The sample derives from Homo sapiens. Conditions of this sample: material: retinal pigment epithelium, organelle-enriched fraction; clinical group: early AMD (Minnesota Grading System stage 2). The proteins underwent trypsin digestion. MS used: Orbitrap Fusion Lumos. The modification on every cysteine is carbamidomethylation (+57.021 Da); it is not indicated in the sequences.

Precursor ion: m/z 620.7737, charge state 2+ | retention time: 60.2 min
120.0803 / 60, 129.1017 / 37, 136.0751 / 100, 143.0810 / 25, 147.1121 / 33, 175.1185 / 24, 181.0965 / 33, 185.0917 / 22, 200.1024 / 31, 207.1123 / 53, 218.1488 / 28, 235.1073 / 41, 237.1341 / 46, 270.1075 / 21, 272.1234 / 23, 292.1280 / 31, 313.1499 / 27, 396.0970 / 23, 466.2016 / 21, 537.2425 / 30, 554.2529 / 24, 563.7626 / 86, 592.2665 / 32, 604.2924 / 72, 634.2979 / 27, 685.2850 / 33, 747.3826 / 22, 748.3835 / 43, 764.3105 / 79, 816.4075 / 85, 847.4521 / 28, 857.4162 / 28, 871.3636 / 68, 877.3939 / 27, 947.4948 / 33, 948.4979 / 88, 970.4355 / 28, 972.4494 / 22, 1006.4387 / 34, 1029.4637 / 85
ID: YAELGDWCAR
Reliability: near certain, 99%
Mods: only the fixed ones; Monoisotopic mass: 1239.5343 Da; Explained intensity: 24%; Bonds covered: 5 of 9; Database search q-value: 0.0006; Source protein: N-acylglucosamine 2-epimerase (RENBP, P51606); Residues: 213-222; Protein's organism: Homo sapiens; Precursor neutral mass: 1239.533 Da; Residues whose order the peaks leave open: Y1-A2, G5-D6, W7-A9
Fragment annotation:
136.0751 imm Y
175.1185 y1
207.1123 a2
235.1073 b2
592.2665 y4
764.3105 y6
877.3939 y7
1006.4387 y8